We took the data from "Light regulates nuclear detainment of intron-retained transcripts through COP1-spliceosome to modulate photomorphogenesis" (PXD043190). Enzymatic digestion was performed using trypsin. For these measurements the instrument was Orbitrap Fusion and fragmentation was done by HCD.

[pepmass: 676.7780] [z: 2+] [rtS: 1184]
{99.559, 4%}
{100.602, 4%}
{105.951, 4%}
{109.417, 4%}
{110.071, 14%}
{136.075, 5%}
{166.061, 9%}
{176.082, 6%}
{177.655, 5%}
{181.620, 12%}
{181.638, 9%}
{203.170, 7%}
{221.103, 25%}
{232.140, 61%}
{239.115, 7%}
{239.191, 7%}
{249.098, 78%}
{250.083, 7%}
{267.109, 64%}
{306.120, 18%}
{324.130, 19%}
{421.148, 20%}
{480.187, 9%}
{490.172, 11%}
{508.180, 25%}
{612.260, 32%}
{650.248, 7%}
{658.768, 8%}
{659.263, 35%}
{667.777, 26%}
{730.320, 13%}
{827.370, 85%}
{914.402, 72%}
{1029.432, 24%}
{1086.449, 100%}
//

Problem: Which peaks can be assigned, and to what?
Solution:
110.071: immonium H
136.075: immonium Y
232.140: y(2)
239.115: a(2)
249.098: b(2)-18
267.109: b(2)
306.120: b(3)-18
324.130: b(3)
421.148: b(4)-18
508.180: b(5)-18
612.260: y(11)^2
667.777: prec-18^2
730.320: y(6)
827.370: y(7)
914.402: y(8)
1029.432: y(9)
1086.449: y(10)

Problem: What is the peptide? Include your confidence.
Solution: EHGN(deam)SPGYYDGR - 0.99

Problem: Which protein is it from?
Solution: Ribulose bisphosphate carboxylase small subunit 1A, chloroplastic (RBCS-1A, P10795), residues 109 to 120.

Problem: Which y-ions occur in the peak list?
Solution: y2, y6, y7, y8, y9, y10 and y11.

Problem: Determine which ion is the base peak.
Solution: m/z 1086.449 = y(10); the last 10 residues (GNSPGYYDGR), charge 1+.

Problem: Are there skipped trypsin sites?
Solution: No missed cleavages.